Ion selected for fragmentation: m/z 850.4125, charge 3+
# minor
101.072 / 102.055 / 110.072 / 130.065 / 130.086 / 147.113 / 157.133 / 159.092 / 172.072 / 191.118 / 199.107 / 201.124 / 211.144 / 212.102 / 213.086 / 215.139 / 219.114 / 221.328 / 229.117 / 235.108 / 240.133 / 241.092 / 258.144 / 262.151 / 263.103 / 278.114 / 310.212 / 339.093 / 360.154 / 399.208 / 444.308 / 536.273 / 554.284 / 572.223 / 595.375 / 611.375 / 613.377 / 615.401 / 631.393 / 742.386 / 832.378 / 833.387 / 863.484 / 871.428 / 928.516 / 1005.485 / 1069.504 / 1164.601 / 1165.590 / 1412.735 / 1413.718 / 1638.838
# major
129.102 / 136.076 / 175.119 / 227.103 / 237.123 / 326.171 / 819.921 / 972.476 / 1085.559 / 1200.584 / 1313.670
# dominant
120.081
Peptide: FDNGSIYNPEVLDITEETLHSR
Confidence: very high
Competing matches: n/a
Modified residues: none
Elemental formula: C111H169N29O40
Calculated monoisotopic mass: 2548.2082 Da
Error: +2.9 ppm
Share of listed intensity explained: 62%
Cleavages seen: 12 of 21
Source protein: Large ribosomal subunit protein uL10 (RPLP0, P05388)
Position in protein: 193-214
Neutral mass: 2548.216 Da
Annotated peaks: 102.06 (Imm-E), 110.07 (Imm-H), 120.08 (Imm-F), 136.08 (Imm-Y), 172.07 (internal-NG), 175.12 (y1), 199.11 (internal-PE-CO), 201.12 (internal-SI), 212.10 (internal-NP), 215.14 (internal-IT), 227.10 (internal-PE), 229.12 (internal-EV), 235.11 (a2), 240.13 (internal-GSI-H2O), 258.14 (internal-GSI), 262.15 (y2), 263.10 (b2), 278.11 (internal-YN), 326.17 (internal-PEV), 399.21 (y3), 554.28 (internal-PEVLD), 742.39 (y6), 819.92 (y14^2), 871.43 (y7), 972.48 (y8), 1085.56 (y9), 1200.58 (y10), 1313.67 (y11), 1412.74 (y12), 1638.84 (y14)

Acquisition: The sample under study is from Homo sapiens. Sample conditions: material: liver tissue; method: LC-MS/MS, Q Exactive HF. Fragmentation = HCD.